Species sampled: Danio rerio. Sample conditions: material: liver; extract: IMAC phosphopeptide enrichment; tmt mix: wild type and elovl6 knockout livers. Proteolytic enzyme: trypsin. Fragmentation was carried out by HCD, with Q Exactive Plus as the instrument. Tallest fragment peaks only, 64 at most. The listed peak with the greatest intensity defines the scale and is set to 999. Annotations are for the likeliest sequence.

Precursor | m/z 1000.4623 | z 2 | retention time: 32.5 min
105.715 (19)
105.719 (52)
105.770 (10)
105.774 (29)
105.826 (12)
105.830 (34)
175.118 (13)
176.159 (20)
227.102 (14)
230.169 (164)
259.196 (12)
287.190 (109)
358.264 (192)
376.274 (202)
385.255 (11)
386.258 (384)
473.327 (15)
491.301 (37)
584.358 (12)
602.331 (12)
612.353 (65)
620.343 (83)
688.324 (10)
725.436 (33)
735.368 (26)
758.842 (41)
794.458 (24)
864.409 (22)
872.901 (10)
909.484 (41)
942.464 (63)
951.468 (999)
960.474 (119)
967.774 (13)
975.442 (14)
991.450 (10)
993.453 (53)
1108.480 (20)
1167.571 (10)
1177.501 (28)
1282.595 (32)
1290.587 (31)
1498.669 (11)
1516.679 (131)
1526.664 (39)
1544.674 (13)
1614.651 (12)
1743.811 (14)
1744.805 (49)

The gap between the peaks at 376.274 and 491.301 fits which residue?
With a residue mass of 115.027, aspartate (D) matches the gap of 115.027.

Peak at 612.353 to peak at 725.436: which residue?
The spacing comes out at 113.083. That corresponds to leucine or isoleucine (L/I), residue mass 113.084.

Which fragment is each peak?
951.468 [precursor-H3PO4²⁺], 386.258 [b2], 376.274 [y1], 358.264 [a2], 230.169 [tag ion], 1516.679 [y11-H3PO4], 287.190 [b1], 620.343 [y3], 612.353 [b4], 993.453 [y6], 758.842 [y11-H3PO4²⁺], 909.484 [b7-H3PO4], 1526.664 [b12-H3PO4], 491.301 [y2], 725.436 [b5], 1282.595 [b10-H3PO4], 1290.587 [y9-H3PO4], 1177.501 [y8-H3PO4], 735.368 [y4], 794.458 [b6-H3PO4], 864.409 [y5], 1108.480 [y7], 227.102 [int. PE], 975.442 [y6-H2O], 584.358 [a4], 1614.651 [y11], 259.196 [a1], 602.331 [y3-H2O], 991.450 [precursor-H2O²⁺], 1167.571 [b9-H3PO4]

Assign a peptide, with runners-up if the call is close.
[TMT6plex]-GVPEIS[Phospho]DEEDEDK[TMT6plex]
Confidence: 0.99

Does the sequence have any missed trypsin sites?
No site was missed.

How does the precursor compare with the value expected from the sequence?
Compared with the calculated m/z (1000.4611), the error amounts to +1.2 ppm.

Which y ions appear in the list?
y1, y2, y3, y4, y5, y6, y7 and y11.

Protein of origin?
Something about silencing protein 10 (utp3, Q66I02), residues 60 to 72.